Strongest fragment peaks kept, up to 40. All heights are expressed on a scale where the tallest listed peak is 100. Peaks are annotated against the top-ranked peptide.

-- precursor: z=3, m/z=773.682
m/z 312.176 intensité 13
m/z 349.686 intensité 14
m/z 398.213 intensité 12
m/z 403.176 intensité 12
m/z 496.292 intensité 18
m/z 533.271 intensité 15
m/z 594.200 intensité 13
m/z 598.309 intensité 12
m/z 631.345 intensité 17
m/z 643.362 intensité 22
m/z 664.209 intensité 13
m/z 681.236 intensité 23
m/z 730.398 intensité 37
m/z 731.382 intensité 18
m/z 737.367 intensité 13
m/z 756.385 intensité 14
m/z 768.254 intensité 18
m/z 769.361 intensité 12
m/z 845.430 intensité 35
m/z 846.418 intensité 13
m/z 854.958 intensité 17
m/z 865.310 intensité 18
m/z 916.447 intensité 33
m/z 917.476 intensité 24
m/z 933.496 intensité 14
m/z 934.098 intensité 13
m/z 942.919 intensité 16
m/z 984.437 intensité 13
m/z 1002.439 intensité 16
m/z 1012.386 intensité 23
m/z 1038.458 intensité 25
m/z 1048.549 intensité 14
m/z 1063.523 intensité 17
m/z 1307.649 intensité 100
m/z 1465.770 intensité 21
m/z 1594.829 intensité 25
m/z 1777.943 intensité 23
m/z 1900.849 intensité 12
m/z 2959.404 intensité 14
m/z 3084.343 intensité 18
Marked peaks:
mz,ion
312.176,y2
496.292,y4
643.362,y5
730.398,y6
845.430,y7
916.447,y8
1063.523,y9
1307.649,y11
769.361,y13(2+)
1900.849,y16
1012.386,b9
First choice: MLSSSFEDDPFFADSFLAHR (prob. 0.99)
Mods: none
Molecular formula: C105H147N25O33S
Backbone bonds with an ion: 10 of 19
Organism: Mus musculus
Precursor neutral mass: 2318.024 Da
Residues whose order the peaks leave open: M1-S4, S5-E7, P10-F11, L17-A18, H19-R20

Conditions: organism=Mus musculus. Sample details: material: sperm from caudal epididymis; time: 8 weeks old; multiplexed genotypes: Tmem232 knockout and wild type. The digesting enzyme was trypsin. What were the spectra measured on? timsTOF Pro. Peaks come from MaxQuant's processed lists, in which most multiply charged fragments are given as 1+.